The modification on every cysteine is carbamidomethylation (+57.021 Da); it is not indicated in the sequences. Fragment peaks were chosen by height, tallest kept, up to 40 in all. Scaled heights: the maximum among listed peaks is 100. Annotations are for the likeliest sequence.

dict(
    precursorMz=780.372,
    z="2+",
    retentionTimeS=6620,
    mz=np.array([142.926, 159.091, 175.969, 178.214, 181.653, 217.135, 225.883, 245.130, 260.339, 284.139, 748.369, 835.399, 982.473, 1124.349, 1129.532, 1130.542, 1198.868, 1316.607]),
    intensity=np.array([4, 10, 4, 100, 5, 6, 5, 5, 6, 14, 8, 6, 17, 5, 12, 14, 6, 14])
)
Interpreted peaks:
  748.369 y6
  835.399 y7
  982.473 y8
  1129.532 y9
  245.130 b2
  217.135 a2
  159.091 immonium W
  1130.542 y9 13C
Assignment: FPWFFSFGYFSK - 0.90
Matched intensity: 32%
Bonds covered: 5 of 11
Source protein: Saccharopine dehydrogenase-like oxidoreductase (SCCPDH, Q8NBX0)
Position in protein: 312-323
Taxon: Homo sapiens
Neutral mass: 1558.729 Da

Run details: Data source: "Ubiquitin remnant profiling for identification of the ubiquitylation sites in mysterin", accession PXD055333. Sample source (organism): Homo sapiens. Recorded for this sample: strain: HEK293T; material: cells; genotype: mysterin RING finger and ATPase mutant (H4014N/K2426A/K2775A) overexpression; extract: K-ε-GG ubiquitin remnant peptide enrichment. Enzyme: trypsin. Mass spectrometer Orbitrap Fusion Lumos, fragmentation HCD.